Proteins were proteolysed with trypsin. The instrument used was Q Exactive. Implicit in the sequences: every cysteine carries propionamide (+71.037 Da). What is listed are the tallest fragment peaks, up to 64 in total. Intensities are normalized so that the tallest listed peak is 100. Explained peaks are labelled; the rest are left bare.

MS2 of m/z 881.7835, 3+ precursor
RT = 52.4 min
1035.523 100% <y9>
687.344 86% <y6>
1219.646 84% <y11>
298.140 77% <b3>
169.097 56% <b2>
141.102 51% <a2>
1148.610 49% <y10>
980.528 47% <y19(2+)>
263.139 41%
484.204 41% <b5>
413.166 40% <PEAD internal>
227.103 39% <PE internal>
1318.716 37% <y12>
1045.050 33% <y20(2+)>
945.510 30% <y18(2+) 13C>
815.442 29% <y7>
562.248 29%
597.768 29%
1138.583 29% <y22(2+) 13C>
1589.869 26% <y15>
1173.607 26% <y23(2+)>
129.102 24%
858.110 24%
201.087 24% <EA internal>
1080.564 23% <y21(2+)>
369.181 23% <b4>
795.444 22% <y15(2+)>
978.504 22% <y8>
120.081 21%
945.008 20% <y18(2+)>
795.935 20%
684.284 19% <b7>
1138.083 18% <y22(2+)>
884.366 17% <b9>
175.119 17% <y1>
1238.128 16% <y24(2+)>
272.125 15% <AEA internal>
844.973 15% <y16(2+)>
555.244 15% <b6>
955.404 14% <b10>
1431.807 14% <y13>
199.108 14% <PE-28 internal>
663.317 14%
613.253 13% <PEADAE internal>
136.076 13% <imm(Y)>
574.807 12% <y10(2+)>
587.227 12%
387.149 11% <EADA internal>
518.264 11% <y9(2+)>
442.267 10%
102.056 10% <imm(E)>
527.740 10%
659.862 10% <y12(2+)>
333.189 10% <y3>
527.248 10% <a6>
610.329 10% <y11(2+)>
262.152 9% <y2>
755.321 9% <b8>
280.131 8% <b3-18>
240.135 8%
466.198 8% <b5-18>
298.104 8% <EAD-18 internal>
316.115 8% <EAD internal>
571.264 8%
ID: APEADAEAEAVSALVALGYKPQEASR
Confidence: 0.99
Cleavages seen: 21 of 25
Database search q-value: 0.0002
Order not fixed by the main ion series: A1-P2, S12-A13, P21-E23